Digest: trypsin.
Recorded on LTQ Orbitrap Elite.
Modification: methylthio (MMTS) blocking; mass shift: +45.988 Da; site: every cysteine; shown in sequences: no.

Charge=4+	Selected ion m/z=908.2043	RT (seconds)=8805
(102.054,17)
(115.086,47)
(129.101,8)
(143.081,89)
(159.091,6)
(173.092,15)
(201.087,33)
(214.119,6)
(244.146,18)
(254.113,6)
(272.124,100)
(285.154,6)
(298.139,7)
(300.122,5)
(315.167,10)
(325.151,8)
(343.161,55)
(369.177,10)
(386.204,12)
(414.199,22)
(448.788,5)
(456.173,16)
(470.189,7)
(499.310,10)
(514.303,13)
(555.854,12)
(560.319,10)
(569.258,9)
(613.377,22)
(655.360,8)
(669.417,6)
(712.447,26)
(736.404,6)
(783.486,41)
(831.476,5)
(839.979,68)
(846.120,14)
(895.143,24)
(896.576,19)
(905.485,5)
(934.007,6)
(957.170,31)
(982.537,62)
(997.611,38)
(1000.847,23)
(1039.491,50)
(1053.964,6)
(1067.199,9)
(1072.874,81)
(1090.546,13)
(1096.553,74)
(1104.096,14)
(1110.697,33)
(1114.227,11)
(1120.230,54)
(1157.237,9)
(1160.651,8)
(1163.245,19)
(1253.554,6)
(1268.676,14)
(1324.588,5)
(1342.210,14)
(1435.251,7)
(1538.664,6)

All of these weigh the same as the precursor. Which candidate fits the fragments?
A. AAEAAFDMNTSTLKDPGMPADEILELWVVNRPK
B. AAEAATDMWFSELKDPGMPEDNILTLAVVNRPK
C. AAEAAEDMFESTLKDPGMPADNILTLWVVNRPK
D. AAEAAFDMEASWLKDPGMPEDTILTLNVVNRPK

Choose B, AAEAATDMWFSELKDPGMPEDNILTLAVVNRPK. Matched b and y fragment ions: 11 for A, 32 for B, 12 for C and 13 for D.

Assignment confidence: 0.99
Assigned peaks:
imm(E): 102.054
a2: 115.086
y1-H2O: 129.101
b2: 143.081
imm(W): 159.091
internal AT: 173.092
internal AE: 201.087
internal VN: 214.119
b3-H2O: 254.113
b3: 272.124
a4: 315.167
b4-H2O: 325.151
b4: 343.161
a5: 386.204
b5: 414.199
y8++: 448.788
internal PEDN: 456.173
y9++: 499.310
y10++: 555.854
y15+++: 560.319
internal PEDNI: 569.258
y5: 613.377
y18+++: 655.360
y12++: 669.417
y6: 712.447
y20+++: 736.404
y7: 783.486
y15++: 839.979
y23+++: 846.120
y24+++: 895.143
y8: 896.576
y17++: 934.007
y25+++: 957.170
y18++: 982.537
y9: 997.611
y26+++: 1000.847
y28+++: 1072.874
y29+++: 1096.553
y20++: 1104.096
y10: 1110.697
y30+++: 1120.230
y31+++: 1163.245
y23++: 1268.676
y24++: 1342.210
y25++: 1435.251